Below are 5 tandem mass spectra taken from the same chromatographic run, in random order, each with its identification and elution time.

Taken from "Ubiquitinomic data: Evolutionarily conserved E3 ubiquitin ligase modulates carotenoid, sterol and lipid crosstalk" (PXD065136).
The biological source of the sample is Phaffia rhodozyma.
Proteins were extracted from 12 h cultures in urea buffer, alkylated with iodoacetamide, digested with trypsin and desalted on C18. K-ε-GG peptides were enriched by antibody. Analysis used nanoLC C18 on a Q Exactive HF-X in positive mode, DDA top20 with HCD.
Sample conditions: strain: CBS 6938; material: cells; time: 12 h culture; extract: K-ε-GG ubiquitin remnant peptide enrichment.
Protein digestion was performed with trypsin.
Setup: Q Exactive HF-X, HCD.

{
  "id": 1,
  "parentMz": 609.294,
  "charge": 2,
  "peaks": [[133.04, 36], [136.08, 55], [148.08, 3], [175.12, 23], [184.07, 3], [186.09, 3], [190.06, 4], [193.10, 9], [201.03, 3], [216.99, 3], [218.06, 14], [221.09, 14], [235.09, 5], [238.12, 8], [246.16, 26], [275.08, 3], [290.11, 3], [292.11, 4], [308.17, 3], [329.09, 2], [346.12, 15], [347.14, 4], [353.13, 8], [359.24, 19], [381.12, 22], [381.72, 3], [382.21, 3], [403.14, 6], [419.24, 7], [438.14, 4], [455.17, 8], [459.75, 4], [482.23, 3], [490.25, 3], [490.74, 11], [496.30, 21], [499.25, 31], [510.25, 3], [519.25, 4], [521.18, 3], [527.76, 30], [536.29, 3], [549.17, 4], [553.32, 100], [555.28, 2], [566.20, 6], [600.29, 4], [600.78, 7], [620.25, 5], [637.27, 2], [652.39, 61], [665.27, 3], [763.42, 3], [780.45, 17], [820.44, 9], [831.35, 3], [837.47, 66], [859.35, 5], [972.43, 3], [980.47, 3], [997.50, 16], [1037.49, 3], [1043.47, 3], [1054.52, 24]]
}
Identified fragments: {"y1 +R": 175.12, "y2 +A": 246.16, "y3 +L": 359.24, "y4 +H": 496.30, "y5 +G": 553.32, "y6 +V": 652.39, "y7 +Q": 780.45, "y8 +G": 837.47, "y8^2": 419.24, "y9 +C[+57.0215]": 997.50, "y9^2": 499.25, "y10 +G": 1054.52, "y10^2": 527.76, "b2 +YG": 221.09, "b3 +C[+57.0215]": 381.12, "b4 +G": 438.14, "b5 +Q": 566.20, "b6 +V": 665.27, "b8 +GH": 859.35, "b9 +L": 972.43, "b10 +A": 1043.47, "y5-NH3": 536.29, "y7-NH3": 763.42, "y7-NH3^2": 382.21, "y8-NH3": 820.44, "y9-NH3": 980.47, "y9-NH3^2": 490.74, "y10-NH3": 1037.49, "y10-NH3^2": 519.25, "b5-NH3": 549.17, "a2": 193.10, "a3": 353.13, "a6": 637.27, "a8": 831.35, "p-H2O^2": 600.29, "p-NH3^2": 600.78, "GQ internal": 186.09, "GC[+57.0215]-CO internal": 190.06, "GC[+57.0215] internal": 218.06, "GC[+57.0215]G internal": 275.08, "GHL internal": 308.17, "C[+57.0215]GQ internal": 346.12, "GC[+57.0215]GQ internal": 403.14, "imm(C(cam))": 133.04, "imm(Y)": 136.08}
Proposed sequence: YGC[+57.0215]GQVGHLAR, probability 0.99
RT: 34.4 min

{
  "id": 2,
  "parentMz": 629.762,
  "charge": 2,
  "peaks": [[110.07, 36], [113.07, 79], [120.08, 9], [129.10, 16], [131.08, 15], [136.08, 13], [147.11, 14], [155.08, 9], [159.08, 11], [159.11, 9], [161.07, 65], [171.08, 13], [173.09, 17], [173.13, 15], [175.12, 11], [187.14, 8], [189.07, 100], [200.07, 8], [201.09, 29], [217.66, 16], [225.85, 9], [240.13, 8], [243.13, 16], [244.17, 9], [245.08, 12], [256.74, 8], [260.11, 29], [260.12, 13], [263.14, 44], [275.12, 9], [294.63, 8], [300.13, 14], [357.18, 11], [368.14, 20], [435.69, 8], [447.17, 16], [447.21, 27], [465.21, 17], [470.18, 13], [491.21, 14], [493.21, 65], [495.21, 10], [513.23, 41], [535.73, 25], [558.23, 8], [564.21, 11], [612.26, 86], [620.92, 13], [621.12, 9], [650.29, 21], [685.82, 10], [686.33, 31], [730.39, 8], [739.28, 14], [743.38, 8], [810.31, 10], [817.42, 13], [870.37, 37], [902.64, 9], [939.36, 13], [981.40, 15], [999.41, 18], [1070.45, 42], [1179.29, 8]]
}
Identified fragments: {"y4": 513.23, "y5 +H": 650.29, "y7 +GY": 870.37, "y7^2": 435.69, "y8 +E": 999.41, "y9 +A": 1070.45, "y9^2": 535.73, "b2 +GM": 189.07, "b3 +A": 260.11, "b10^2": 564.21, "y2-H2O": 243.13, "y8-H2O": 981.40, "y8-H2O^2": 491.21, "a2": 161.07, "GYHH internal": 495.21, "imm(H)": 110.07, "imm(Y)": 136.08}
Proposed sequence: GMAEGYHHDEL, probability 0.99
RT: 32.3 min

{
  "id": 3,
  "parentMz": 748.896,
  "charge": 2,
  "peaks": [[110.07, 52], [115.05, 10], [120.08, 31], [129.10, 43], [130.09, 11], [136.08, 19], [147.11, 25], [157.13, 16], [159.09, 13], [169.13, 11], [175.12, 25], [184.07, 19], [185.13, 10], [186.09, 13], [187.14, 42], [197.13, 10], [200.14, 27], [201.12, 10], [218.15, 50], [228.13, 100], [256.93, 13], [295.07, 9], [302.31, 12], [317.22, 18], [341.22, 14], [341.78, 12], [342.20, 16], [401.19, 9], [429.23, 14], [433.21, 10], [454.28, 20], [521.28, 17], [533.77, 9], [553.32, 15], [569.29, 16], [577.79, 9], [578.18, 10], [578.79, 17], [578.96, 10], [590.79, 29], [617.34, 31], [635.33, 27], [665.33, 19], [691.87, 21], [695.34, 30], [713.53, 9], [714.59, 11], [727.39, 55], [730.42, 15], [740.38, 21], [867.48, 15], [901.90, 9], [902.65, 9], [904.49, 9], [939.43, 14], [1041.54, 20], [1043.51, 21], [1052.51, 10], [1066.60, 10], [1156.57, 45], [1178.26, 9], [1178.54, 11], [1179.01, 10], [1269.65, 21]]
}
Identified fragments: {"y1 +K": 147.11, "y2 +A": 218.15, "y3 +V": 317.22, "y4 +H": 454.28, "y5 +Y": 617.34, "y6 +L": 730.42, "y7 +H": 867.48, "y9 +SS": 1041.54, "y9^2": 521.28, "y10 +D": 1156.57, "y10^2": 578.79, "y11 +L": 1269.65, "y11^2": 635.33, "y12^2 +L": 691.87, "b1 +[+43.0058]-A": 115.05, "b2 +L": 228.13, "b3 +L": 341.22, "b9": 1043.51, "b10^2 +H": 590.79, "y1-H2O": 129.10, "y1-NH3": 130.09, "y2-NH3": 201.12, "a2": 200.14, "p-NH3^2": 740.38, "LLD internal": 342.20, "LLDS internal": 429.23, "imm(H)": 110.07, "imm(Y)": 136.08}
Proposed sequence: [+43.0058]-ALLDSSHLYHVAK, probability 0.85 / none of these, probability 0.15
RT: 71.2 min

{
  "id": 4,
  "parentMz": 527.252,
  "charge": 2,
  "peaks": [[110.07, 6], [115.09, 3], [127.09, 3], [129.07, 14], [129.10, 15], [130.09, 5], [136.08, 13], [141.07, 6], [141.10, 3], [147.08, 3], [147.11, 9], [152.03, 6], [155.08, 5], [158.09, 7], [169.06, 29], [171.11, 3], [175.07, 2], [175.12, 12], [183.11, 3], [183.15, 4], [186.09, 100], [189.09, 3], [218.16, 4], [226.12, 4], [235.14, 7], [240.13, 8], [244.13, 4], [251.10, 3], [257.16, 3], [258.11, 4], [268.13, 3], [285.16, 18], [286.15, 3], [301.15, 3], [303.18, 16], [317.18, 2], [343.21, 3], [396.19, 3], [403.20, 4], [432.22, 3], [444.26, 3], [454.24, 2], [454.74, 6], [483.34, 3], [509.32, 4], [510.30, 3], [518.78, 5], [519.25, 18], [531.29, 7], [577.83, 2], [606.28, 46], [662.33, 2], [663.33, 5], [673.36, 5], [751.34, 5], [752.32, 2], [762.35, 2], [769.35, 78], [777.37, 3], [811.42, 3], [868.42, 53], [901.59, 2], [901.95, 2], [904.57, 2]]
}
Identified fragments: {"y1 +R": 175.12, "y2 +Q": 303.18, "y3 +E": 432.22, "y4 +S": 519.25, "y5 +S": 606.28, "y6 +Y": 769.35, "y7 +V": 868.42, "b2 +GQ": 186.09, "b3 +V": 285.16, "y2-NH3": 286.15, "y6-NH3": 752.32, "b2-NH3": 169.06, "b3-NH3": 268.13, "a2": 158.09, "a3": 257.16, "SS-CO internal": 147.08, "SS internal": 175.07, "YS internal": 251.10, "EQ internal": 258.11, "imm(Y)": 136.08}
Proposed sequence: GQVYSSEQR, probability 0.99
RT: 12.5 min

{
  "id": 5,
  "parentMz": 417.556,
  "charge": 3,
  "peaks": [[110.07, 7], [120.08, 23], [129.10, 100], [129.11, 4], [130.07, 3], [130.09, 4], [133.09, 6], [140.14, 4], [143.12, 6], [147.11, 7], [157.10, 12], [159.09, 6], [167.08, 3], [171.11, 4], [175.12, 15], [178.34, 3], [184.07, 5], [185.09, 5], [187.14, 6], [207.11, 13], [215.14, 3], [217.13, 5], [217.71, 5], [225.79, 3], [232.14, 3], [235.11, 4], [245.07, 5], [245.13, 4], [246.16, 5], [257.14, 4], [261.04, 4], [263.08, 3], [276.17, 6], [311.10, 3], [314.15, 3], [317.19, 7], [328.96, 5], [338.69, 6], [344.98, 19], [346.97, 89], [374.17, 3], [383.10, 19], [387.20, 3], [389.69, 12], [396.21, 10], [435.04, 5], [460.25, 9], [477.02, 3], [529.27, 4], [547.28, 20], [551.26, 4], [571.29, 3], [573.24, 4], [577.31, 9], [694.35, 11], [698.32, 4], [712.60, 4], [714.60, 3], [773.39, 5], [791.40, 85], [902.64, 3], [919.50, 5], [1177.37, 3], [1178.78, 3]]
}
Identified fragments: {"y1 +R": 175.12, "y2 +A": 246.16, "y3 +A": 317.19, "y5 +ET": 547.28, "y6 +F": 694.35, "y7 +P": 791.40, "y7^2": 396.21, "y8 +K": 919.50, "y10^2 +SF": 577.31, "b2 +PS": 185.09, "b4 +FK": 460.25, "y5-H2O": 529.27, "y7-H2O": 773.39, "y7-H2O^2": 387.20, "b2-H2O": 167.08, "b3-H2O": 314.15, "a2": 157.10, "PFE internal": 374.17, "imm(F)": 120.08}
Proposed sequence: PSFKPFETAAR, probability 0.99
RT: 73.1 min